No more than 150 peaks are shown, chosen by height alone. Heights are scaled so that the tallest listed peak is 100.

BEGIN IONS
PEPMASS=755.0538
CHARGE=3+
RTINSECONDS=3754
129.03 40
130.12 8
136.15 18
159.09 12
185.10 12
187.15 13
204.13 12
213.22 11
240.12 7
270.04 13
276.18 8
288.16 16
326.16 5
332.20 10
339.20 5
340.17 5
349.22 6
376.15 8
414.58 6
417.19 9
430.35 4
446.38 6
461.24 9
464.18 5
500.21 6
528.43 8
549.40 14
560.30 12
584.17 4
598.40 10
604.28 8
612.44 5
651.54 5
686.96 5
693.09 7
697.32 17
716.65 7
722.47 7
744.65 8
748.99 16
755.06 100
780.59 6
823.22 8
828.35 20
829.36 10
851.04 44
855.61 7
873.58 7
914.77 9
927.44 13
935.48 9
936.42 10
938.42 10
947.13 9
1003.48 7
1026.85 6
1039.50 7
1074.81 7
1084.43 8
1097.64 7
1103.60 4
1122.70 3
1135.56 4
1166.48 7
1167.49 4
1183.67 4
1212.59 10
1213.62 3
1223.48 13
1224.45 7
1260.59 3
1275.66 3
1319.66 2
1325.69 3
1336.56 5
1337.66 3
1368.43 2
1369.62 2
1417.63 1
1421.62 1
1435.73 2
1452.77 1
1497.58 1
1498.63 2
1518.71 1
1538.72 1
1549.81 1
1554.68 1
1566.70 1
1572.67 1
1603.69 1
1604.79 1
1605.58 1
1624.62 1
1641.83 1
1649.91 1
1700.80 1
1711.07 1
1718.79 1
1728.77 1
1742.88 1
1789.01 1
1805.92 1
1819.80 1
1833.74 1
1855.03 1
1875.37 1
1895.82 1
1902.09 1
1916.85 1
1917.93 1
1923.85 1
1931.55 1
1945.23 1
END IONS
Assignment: DATFKPDYLDGLVMHVEKGK (99%)
PTMs: none
Formula: C102H159N25O31S
Calculated monoisotopic mass: 2262.1355 Da
Mass error: +1.8 ppm
Intensity explained: 55%
Cleavages seen: 16 of 19
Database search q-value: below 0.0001
Peak identities: 129.03 = y1-H2O; 136.15 = imm Y; 159.09 = a2; 187.15 = b2 or y2-NH3; 204.13 = y2; 270.04 = b3-H2O; 288.16 = b3; 332.20 = y3; 349.22 = y6++; 417.19 = b4-H2O; 461.24 = y4; 464.18 = y8++; 549.40 = y10++; 560.30 = y5; 584.17 = b10++; 612.44 = b11++; 693.09 = y18+++; 697.32 = y6; 716.65 = y19+++; 748.99 = p-H2O+++; 828.35 = y7; 829.36 = y7 13C; 851.04 = y15++; 914.77 = y16++; 927.44 = y8; 938.42 = b8; 1039.50 = y18++; 1074.81 = y19++; 1097.64 = y10; 1166.48 = b10; 1167.49 = b10 13C; 1212.59 = y11; 1213.62 = y11 13C; 1223.48 = b11; 1224.45 = b11 13C; 1319.66 = b12-NH3; 1325.69 = y12; 1336.56 = b12; 1337.66 = b12 13C; 1417.63 = b13-H2O; 1435.73 = b13; 1566.70 = b14; 1700.80 = y15

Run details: Digest: trypsin. Acquisition: HCD on Orbitrap Fusion. The fragment scans are low resolution (about ±0.5 m/z).